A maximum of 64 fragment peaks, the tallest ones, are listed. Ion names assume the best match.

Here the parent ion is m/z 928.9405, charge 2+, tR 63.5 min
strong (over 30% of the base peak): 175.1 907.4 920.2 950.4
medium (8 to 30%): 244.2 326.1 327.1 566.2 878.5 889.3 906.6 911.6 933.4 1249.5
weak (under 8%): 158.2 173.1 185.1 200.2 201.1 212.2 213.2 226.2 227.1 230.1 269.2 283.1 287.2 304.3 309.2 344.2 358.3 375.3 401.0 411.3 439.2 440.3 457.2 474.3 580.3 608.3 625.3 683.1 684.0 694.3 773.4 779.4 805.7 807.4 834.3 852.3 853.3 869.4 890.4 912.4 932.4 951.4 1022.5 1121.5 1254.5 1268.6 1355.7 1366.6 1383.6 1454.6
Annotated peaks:
175.1: y1
304.3: y2
375.3: y3
474.3: y4
779.4: y7
907.4: y8
1022.5: y9
1249.5: y11
625.3: y11++
230.1: b2
344.2: b3
608.3: b5
950.4: b8
158.2: y1-NH3
287.2: y2-NH3
889.3: y8-H2O
212.2: b2-H2O
213.2: b2-NH3
326.1: b3-H2O
327.1: b3-NH3
439.2: b4-H2O
440.3: b4-NH3
932.4: b8-H2O
933.4: b8-NH3
1366.6: b12-NH3
580.3: a5
694.3: a6
807.4: a7
1121.5: a10
1268.6: a11
1355.7: a12
920.2: p-H2O++
951.4: b8 M+1
Hits:
1) QTNLENLDQAFSVAER plus a sodium ion in place of a proton (+21.982 Da), site not determined, probability 90%
Protein: Plectin (PLEC, Q15149)
Species: Homo sapiens
Observed mass: 1855.866 Da

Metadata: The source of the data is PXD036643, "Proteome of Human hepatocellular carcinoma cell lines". The sample originates from Homo sapiens. Proteomic profiling of nine commonly used hepatocellular carcinoma cell lines, with each cell line's digest fractionated by high-pH reversed-phase chromatography into six fractions and analysed by data-dependent LC-MS/MS. The aim is a proteome overview of the cell lines and a spectral library for DIA quantification. The runs here are the six fractions of one replicate of the HCCLM3 cell line. Sample details: run type: fraction series; strain: HCCLM3; material: cultured cells; health: hepatocellular carcinoma; medium: DMEM with 10% fetal bovine serum; extract: whole-cell lysate tryptic peptides, high-pH reversed-phase fractionated; fraction: 3. Protease for the digest: trypsin. MS2 spectra: HCD, acquired on Q Exactive HF. Expect fragment mass errors of up to 0.5 m/z.